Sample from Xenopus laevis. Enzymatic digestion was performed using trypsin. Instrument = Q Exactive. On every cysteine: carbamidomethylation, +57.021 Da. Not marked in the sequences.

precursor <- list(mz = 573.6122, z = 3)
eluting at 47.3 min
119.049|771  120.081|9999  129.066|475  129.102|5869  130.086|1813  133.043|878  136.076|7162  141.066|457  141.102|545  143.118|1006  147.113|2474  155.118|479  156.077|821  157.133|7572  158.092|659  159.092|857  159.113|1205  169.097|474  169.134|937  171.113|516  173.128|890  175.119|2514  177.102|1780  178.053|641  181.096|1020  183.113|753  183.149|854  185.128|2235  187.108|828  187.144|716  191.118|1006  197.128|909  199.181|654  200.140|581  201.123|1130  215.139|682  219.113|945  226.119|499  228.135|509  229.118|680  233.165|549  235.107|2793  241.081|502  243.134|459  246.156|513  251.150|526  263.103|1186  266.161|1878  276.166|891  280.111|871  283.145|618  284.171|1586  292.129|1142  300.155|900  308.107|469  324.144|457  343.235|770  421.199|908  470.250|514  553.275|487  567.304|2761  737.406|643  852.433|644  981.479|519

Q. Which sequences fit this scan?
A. ALDFYQEDGLPWHK
Estimated probability: 0.99
Alternatives: nothing close

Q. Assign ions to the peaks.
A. 147.113 is y1; 284.171 is y2; 470.250 is y3; 567.304 is y4; 737.406 is y6; 852.433 is y7; 981.479 is y8; 185.128 is b2; 300.155 is b3; 129.102 is y1-H2O; 130.086 is y1-NH3; 266.161 is y2-H2O; 157.133 is a2; 143.118 is internal GL-CO; 171.113 is internal GL; 201.123 is internal LD-CO; 229.118 is internal LD; 235.107 is internal DF-CO; 263.103 is internal DF; 292.129 is internal YQ; 324.144 is internal WH; 421.199 is internal PWH; 120.081 is immonium F; 136.076 is immonium Y; 159.092 is immonium W

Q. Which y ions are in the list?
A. y1, y2, y3, y4, y6, y7 and y8.